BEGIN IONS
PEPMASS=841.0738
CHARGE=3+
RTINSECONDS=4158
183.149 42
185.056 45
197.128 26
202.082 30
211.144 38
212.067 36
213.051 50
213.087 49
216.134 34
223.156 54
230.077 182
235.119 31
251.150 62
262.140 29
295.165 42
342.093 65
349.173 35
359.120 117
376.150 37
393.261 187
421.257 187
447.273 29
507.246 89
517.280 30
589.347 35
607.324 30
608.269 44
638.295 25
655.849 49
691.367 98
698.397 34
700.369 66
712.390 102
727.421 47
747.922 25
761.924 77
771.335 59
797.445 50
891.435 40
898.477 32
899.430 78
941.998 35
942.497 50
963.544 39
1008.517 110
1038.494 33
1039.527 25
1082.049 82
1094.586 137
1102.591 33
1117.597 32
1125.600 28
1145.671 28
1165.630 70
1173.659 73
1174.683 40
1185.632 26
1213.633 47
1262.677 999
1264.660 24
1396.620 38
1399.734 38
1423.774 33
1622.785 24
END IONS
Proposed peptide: DNEFGYSNRVVDLIKYMQSKD [very high, 99%]
Calculated monoisotopic mass: 2520.1955 Da
Protein: Glyceraldehyde-3-phosphate dehydrogenase (HERILL_LOCUS2364, A0A411NQF0)
Taxon: Hermetia illucens
Order taken from the database: D1-N2, G5-Y6, S7-D12, M17-Q18, K20-D21
What each peak is:
a2	202.082
b2-H2O	212.067
b2-NH3	213.051
b2	230.077
y2	262.140
b3-NH3	342.093
y3	349.173
b3	359.120
y5	608.269
y6	771.335
y15(2+)	898.477
y7	899.430
y17(2+)	1008.517
y18(2+)	1082.049
y9	1125.600
b12	1396.620
b14	1622.785
Likely interfering peptide: HLPVPPPPQPIPDYI (2+, m/z 840.46): b2 251.150, y2 295.165, b4 447.273, y4 507.246, y8 942.497, b9 963.544

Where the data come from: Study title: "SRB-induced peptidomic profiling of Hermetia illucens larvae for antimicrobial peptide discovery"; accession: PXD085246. The analysed material came from Hermetia illucens. The sample: material: whole larvae; time: fifth-instar larvae, 24 h after challenge; treatment: untreated control; extract: 8 M urea lysate, ultrafiltration filtrate (peptides). No protease digestion was performed before the peptides were measured. The mass spectrometer used was Q Exactive HF-X, with HCD as the fragmentation method.